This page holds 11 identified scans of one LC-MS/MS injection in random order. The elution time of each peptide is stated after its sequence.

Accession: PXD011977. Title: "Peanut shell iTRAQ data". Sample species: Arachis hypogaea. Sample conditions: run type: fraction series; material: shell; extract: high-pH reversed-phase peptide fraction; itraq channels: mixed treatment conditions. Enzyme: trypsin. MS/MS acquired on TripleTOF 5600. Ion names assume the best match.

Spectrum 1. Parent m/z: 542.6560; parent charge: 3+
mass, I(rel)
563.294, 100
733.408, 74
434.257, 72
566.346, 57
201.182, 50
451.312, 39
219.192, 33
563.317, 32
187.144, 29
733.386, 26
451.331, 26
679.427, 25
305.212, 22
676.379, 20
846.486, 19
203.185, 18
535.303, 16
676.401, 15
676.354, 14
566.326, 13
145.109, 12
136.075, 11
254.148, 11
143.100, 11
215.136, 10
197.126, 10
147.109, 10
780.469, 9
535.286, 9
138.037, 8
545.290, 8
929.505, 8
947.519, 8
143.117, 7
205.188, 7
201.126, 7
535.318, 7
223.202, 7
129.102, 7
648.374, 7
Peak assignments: {"451.312": "y1 +K[iTRAQ8plex]", "566.346": "y2 +D", "679.427": "y3 +L", "780.469": "y4 +T", "434.257": "b1 +[iTRAQ8plex]-E", "563.294": "b2 +E", "676.379": "b3 +I", "733.408": "b4 +G", "846.486": "b5 +L", "947.519": "b6 +T", "545.290": "b2-H2O", "535.303": "a2", "648.374": "a3", "305.212": "intact tag"}
Best candidate: [iTRAQ8plex]-EEIGLTLDK[iTRAQ8plex] (prob. 99%)
Eluted at 20.3 min

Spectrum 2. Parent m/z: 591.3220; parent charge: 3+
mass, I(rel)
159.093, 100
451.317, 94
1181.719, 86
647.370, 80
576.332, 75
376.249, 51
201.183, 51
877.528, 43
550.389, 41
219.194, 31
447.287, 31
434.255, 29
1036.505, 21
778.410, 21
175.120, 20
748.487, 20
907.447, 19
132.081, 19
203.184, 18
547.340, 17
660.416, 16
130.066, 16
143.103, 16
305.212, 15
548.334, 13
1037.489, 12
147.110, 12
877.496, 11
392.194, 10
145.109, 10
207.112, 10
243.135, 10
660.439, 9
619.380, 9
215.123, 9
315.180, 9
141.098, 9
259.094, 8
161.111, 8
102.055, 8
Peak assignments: {"451.317": "y1 +K[iTRAQ8plex]", "550.389": "y2 +V", "376.249": "b1 +[iTRAQ8plex]-A", "447.287": "b2 +A", "576.332": "b3 +E", "647.370": "b4 +A", "778.410": "b5 +M", "907.447": "b6 +E", "1036.505": "b7 +E", "548.334": "a3", "259.094": "EE internal", "102.055": "Imm-E", "159.093": "Imm-W", "305.212": "intact tag"}
Best candidate: [iTRAQ8plex]-AAEAMEEWVK[iTRAQ8plex] (prob. 99%)
Eluted at 29.9 min

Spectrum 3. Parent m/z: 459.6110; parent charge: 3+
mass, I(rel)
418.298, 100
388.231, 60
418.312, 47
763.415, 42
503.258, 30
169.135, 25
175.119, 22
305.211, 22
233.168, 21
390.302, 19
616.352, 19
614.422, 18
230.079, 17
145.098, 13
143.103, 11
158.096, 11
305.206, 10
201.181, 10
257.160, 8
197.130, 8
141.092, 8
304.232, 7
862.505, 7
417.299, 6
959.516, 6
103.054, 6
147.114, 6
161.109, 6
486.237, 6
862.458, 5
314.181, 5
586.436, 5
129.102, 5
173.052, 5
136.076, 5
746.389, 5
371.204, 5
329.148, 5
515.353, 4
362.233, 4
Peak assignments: {"175.119": "y1 +R", "388.231": "y4 +GGV", "503.258": "y5 +D", "616.352": "y6 +L", "763.415": "y7 +F", "418.298": "b1 +[iTRAQ8plex]-I", "515.353": "b2 +P", "614.422": "b3 +V", "158.096": "y1-NH3", "257.160": "y2-NH3", "314.181": "y3-NH3", "371.204": "y4-NH3", "486.237": "y5-NH3", "746.389": "y7-NH3", "390.302": "a1", "169.135": "PV-CO internal", "197.130": "PV internal", "230.079": "DGG internal", "329.148": "DGGV internal"}
Best candidate: [iTRAQ8plex]-IPVFLDGGVR (prob. 99%)
Eluted at 33.6 min

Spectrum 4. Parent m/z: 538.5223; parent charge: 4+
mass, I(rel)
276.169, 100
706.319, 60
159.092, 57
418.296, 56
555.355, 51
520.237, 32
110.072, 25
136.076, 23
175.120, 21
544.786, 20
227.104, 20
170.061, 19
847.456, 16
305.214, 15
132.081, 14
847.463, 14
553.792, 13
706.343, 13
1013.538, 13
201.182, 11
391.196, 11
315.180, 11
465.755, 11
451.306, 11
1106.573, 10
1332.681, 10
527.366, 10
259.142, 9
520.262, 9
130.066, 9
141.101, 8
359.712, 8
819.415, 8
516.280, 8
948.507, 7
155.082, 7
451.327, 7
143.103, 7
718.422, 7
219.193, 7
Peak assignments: {"175.120": "y1 +R", "276.169": "y2 +T", "391.196": "y3 +D", "520.237": "y4 +E", "706.319": "y5 +W", "819.415": "y6 +I", "418.296": "b1 +[iTRAQ8plex]-I", "555.355": "b2 +H", "718.422": "b3 +Y", "359.712": "b3 2+", "847.463": "b4 +E", "948.507": "b5 +T", "1106.573": "b7 +TG", "553.792": "b7 2+", "1332.681": "b9 +PE", "259.142": "y2-NH3", "465.755": "b5-H2O 2+", "516.280": "b6-H2O 2+", "544.786": "b7-H2O 2+", "527.366": "a2", "155.082": "GP internal", "227.104": "PE internal", "110.072": "Imm-H", "136.076": "Imm-Y", "159.092": "Imm-W", "305.214": "intact tag"}
Best candidate: [iTRAQ8plex]-IHYETTGPEIWEDTR (prob. 99%)
Eluted at 20.9 min

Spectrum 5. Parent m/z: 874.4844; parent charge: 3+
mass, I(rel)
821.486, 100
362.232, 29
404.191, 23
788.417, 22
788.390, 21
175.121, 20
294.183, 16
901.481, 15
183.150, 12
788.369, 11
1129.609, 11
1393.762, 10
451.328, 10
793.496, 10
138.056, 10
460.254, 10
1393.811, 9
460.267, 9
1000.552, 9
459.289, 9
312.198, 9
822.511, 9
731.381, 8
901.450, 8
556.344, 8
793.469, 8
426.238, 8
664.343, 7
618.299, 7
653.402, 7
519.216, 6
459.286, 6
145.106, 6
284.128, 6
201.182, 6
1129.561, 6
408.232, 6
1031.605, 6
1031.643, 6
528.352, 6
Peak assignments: {"175.121": "y1 +R", "404.191": "y3 +ND", "519.216": "y4 +D", "618.299": "y5 +V", "731.381": "y6 +I", "788.390": "y7 +G", "901.481": "y8 +I", "1000.552": "y9 +V", "1129.609": "y10 +E", "362.232": "b1 +[iTRAQ8plex]-G", "459.286": "b2 +P", "556.344": "b3 +P", "653.402": "b4 +P", "821.486": "b6 +PA", "1031.605": "b8 +PL", "1393.762": "b11 +TNF", "528.352": "a3", "793.496": "a6", "426.238": "PLTN internal"}
Best candidate: [iTRAQ8plex]-GPPPPAPLTNFVEVIGIVDNDR (prob. 99%)
Eluted at 57.5 min

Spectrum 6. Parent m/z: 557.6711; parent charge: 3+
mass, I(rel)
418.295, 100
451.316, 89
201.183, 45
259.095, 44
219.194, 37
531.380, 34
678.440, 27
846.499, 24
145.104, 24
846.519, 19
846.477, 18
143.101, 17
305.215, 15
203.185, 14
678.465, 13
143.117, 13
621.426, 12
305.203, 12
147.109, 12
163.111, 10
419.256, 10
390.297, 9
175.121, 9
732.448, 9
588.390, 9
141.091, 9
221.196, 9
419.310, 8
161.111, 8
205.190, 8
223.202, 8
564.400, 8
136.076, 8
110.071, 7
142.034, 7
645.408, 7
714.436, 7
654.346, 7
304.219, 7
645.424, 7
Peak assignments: {"451.316": "y1 +K[iTRAQ8plex]", "564.400": "y2 +L", "621.426": "y3 +G", "678.440": "y4 +G", "418.295": "b1 +[iTRAQ8plex]-L", "531.380": "b2 +I", "645.424": "b4 +GG", "732.448": "b5 +S", "846.499": "b6 +N", "714.436": "b5-H2O", "390.297": "a1"}
Best candidate: [iTRAQ8plex]-LIGGSNFGGLK[iTRAQ8plex] (prob. 99%)
Eluted at 25.2 min

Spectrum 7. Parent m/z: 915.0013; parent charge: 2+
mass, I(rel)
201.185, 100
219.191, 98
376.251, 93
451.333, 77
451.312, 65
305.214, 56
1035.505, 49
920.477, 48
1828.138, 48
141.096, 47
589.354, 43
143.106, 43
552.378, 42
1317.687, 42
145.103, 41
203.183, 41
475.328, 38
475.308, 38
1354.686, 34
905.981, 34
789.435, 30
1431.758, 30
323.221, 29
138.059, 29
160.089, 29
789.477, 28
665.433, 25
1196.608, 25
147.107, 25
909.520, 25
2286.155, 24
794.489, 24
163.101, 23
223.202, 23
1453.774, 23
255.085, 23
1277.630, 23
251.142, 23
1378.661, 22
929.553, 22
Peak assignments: {"451.312": "y1 +K[iTRAQ8plex]", "794.489": "y4 +ELT", "909.520": "y5 +D", "1354.686": "y9", "1453.774": "y10 +V", "376.251": "b1 +[iTRAQ8plex]-A", "475.328": "b2 +V", "589.354": "b3 +N", "789.435": "b5 +EA", "920.477": "b6 +M", "1035.505": "b7 +D", "1277.630": "b9 +EL", "1378.661": "b10 +T", "905.981": "precursor-H2O 2+", "305.214": "intact tag"}
Best candidate: [iTRAQ8plex]-AVNEAMDELTK[iTRAQ8plex] (prob. 99%)
Eluted at 27.3 min

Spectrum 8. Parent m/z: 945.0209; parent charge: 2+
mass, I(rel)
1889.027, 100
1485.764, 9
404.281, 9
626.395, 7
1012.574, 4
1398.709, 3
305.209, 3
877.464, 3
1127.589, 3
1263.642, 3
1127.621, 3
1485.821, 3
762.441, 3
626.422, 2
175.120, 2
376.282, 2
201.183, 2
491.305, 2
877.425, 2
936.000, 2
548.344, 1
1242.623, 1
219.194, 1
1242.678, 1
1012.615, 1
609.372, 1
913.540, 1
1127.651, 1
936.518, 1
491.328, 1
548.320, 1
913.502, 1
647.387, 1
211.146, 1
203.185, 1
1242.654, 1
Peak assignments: {"175.120": "y1 +R", "626.395": "y5", "913.502": "y8 +TGE", "1012.574": "y9 +V", "1127.621": "y10 +D", "1242.623": "y11 +D", "1398.709": "y13 +GV", "1485.764": "y14 +S", "404.281": "b1 +[iTRAQ8plex]-V", "491.305": "b2 +S", "548.344": "b3 +G", "762.441": "b5 +VD", "877.464": "b6 +D", "1263.642": "b10", "609.372": "y5-NH3", "376.282": "a1", "936.000": "precursor-H2O 2+", "936.518": "precursor-NH3 2+", "1889.027": "precursor"}
Best candidate: [iTRAQ8plex]-VSGVDDVTGEPLIQR (prob. 99%)
Eluted at 21.6 min

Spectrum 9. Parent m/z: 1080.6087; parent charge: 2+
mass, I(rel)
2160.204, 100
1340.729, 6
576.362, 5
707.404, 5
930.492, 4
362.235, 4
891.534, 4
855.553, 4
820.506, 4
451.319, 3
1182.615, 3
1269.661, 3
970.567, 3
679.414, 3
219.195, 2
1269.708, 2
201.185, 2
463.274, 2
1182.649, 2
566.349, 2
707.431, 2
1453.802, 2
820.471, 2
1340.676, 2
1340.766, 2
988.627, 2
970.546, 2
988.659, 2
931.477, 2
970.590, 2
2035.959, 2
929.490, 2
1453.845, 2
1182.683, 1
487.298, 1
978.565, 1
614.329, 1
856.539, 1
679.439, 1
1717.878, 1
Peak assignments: {"487.298": "y4", "855.553": "y8", "970.567": "y9 +D", "1182.649": "y11 +PD", "1269.661": "y12 +S", "1340.729": "y13 +A", "1453.802": "y14 +I", "362.235": "b1 +[iTRAQ8plex]-G", "463.274": "b2 +T", "576.362": "b3 +L", "707.404": "b4 +M", "820.506": "b5 +I", "891.534": "b6 +A", "978.565": "b7 +S", "679.414": "a4", "2160.204": "precursor"}
Best candidate: [iTRAQ8plex]-GTLMIASPDDLAAIQALR (prob. 99%)
Eluted at 46.5 min

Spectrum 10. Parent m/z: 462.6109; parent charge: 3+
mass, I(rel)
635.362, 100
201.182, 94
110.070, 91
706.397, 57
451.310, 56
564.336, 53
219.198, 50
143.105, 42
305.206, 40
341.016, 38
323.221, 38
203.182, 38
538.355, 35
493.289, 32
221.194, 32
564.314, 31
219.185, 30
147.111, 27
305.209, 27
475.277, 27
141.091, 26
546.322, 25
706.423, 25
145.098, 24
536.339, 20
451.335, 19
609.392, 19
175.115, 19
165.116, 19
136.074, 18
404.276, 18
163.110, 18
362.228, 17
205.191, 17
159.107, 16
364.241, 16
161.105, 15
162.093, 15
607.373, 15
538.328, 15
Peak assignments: {"451.310": "y1 +K[iTRAQ8plex]", "538.355": "y2 +S", "609.392": "y3 +A", "493.289": "b2 +[iTRAQ8plex]-TS", "564.336": "b3 +A", "635.362": "b4 +A", "706.397": "b5 +A", "475.277": "b2-H2O", "546.322": "b3-H2O", "536.339": "a3", "305.209": "intact tag"}
Best candidate: [iTRAQ8plex]-TSAAAAASK[iTRAQ8plex] (prob. 99%)
Eluted at 4.3 min

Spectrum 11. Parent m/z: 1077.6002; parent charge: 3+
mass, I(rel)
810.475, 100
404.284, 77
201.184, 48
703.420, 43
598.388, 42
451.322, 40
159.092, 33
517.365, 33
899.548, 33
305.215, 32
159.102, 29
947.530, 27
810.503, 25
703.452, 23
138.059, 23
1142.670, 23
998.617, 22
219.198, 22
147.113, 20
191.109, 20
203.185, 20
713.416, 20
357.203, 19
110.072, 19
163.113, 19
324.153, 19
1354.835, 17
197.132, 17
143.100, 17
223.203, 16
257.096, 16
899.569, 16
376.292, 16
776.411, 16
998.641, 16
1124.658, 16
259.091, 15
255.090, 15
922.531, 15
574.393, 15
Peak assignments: {"451.322": "y1 +K[iTRAQ8plex]", "598.388": "y2 +F", "713.416": "y3 +D", "810.475": "y4 +P", "947.530": "y5 +H", "404.284": "b1 +[iTRAQ8plex]-V", "517.365": "b2 +I", "574.393": "b3 +G", "703.420": "b4 +E", "899.548": "b6 +PV", "998.617": "b7 +V", "1142.670": "b9 +SG", "1354.835": "b11 +LV", "1124.658": "b9-H2O", "376.292": "a1", "110.072": "Imm-H", "159.092": "Imm-W", "305.215": "intact tag"}
Best candidate: [iTRAQ8plex]-VIGEPVVSGLVLDESWLWHPDFK[iTRAQ8plex] (prob. 99%)
Eluted at 57.5 min